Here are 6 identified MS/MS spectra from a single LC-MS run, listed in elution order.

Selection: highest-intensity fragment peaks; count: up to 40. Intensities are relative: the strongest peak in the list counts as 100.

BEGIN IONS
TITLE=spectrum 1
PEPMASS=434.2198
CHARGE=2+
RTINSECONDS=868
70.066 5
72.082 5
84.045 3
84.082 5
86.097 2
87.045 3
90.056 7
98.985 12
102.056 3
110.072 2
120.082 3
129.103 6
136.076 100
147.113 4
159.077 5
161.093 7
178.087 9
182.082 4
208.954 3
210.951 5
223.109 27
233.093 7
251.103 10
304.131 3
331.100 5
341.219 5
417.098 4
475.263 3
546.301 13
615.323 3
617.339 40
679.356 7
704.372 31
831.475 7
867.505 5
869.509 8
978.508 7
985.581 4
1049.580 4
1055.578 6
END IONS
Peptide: YSAARSAAA - 99%
PTMs: none
Monoisotopic mass: 866.4246 Da
Explained intensity: 65%
Cleavages seen: 6 of 8
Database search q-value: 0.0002
Residues the ladder does not order: R5-A7
Ion assignments:
90.056 y1
136.076 Imm-Y
159.077 internal SA
161.093 y2
223.109 a2
233.093 b2-H2O
251.103 b2
304.131 b3-H2O
475.263 y5
546.301 y6
617.339 y7
704.372 y8

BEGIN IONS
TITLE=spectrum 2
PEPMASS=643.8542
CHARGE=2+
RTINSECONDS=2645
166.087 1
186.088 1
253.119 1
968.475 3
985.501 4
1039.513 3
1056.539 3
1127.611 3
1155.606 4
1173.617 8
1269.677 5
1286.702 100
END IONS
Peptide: RVRMQGQEAVL - 90%
PTMs: none
Monoisotopic mass: 1285.6925 Da
Explained intensity: 88%
Cleavages seen: 3 of 10
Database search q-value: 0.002
Residues the ladder does not order: R1-E8
Ion assignments:
968.475 b8-NH3
985.501 b8
1039.513 b9-NH3
1056.539 b9
1127.611 a10
1155.606 b10
1286.702 prec

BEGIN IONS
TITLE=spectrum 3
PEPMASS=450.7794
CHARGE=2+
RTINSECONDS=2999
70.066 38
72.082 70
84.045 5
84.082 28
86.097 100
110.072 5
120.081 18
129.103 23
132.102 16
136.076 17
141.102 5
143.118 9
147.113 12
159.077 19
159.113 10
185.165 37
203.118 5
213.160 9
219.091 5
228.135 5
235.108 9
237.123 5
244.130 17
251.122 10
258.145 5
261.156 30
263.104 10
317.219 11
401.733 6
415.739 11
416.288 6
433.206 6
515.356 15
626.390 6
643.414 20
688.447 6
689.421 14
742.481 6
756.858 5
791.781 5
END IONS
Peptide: SAVQVVGLK - 99%
PTMs: none
Monoisotopic mass: 899.5440 Da
Explained intensity: 52%
Cleavages seen: 6 of 8
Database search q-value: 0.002
Residues the ladder does not order: S1-A2, G7-L8
Ion assignments:
72.082 Imm-V
84.045 Imm-Q-NH3
84.082 Imm-K-NH3
86.097 Imm-L/I
129.103 y1-H2O
147.113 y1
159.077 b2
228.135 internal VQ
258.145 b3
317.219 y3
416.288 y4
515.356 y5
626.390 y6-NH3
643.414 y6
742.481 y7

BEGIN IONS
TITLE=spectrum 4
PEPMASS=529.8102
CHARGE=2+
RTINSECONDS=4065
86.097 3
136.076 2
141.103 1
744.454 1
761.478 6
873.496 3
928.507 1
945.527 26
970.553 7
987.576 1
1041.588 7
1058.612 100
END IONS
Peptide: APEFRRLGL - 90%
PTMs: none
Monoisotopic mass: 1057.6033 Da
Explained intensity: 77%
Cleavages seen: 2 of 8
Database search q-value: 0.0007
Residues the ladder does not order: P2-E3, F4-L9
Ion assignments:
86.097 Imm-L/I
141.103 a2
744.454 y6-NH3
761.478 y6
873.496 y7-NH3
970.553 y8-NH3
987.576 y8
1058.612 prec

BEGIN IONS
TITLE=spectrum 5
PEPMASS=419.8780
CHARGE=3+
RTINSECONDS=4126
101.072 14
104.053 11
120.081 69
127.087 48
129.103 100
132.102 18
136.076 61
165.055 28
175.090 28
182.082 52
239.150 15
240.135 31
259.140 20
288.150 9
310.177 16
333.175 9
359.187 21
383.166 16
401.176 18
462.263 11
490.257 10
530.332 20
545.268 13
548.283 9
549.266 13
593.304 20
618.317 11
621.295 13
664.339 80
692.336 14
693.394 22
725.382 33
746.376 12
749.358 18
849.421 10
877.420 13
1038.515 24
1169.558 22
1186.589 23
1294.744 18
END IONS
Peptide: AMRWFQQKY - 99%
PTMs: none
Monoisotopic mass: 1256.6124 Da
Explained intensity: 51%
Cleavages seen: 6 of 8
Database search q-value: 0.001
Residues the ladder does not order: M2-R3
Ion assignments:
101.072 Imm-Q
104.053 Imm-M
120.081 Imm-F
136.076 Imm-Y
175.090 a2
182.082 y1
310.177 y2
359.187 b3
490.257 internal RWF
545.268 b4
548.283 y4-H2O
549.266 y4-NH3
618.317 internal RWFQ
621.295 internal MRWF
664.339 a5
692.336 b5
1038.515 y7-NH3
1169.558 y8-NH3
1186.589 y8

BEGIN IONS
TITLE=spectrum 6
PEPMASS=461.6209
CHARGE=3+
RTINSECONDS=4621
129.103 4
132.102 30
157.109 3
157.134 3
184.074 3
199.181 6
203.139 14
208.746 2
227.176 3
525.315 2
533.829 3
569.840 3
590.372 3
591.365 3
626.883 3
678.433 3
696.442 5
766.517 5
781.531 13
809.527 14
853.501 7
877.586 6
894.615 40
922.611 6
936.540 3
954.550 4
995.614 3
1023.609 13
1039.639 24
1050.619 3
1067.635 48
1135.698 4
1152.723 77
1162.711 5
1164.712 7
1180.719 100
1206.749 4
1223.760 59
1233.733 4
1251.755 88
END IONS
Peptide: RPKTVRDTLLAL - 90%
PTMs: none
Monoisotopic mass: 1381.8405 Da
Explained intensity: 75%
Cleavages seen: 5 of 11
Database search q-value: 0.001
Residues the ladder does not order: R1-D7
Ion assignments:
132.102 y1
199.181 internal LL-CO
203.139 y2
227.176 internal LL
525.315 b9-H2O 2+
853.501 b7
936.540 b8-H2O
954.550 b8
1039.639 a9
1067.635 b9
1152.723 a10
1162.711 b10-H2O
1180.719 b10
1223.760 a11
1251.755 b11

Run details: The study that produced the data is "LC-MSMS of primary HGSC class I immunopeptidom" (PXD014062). Origin (species): Homo sapiens. Recorded for this sample: material: ovarian tumor tissue; clinical group: high-grade serous ovarian carcinoma; extract: MHC class I immunoprecipitated peptides (W6/32). The experiment did not involve protease digestion of the sample. The instrument was Q Exactive HF.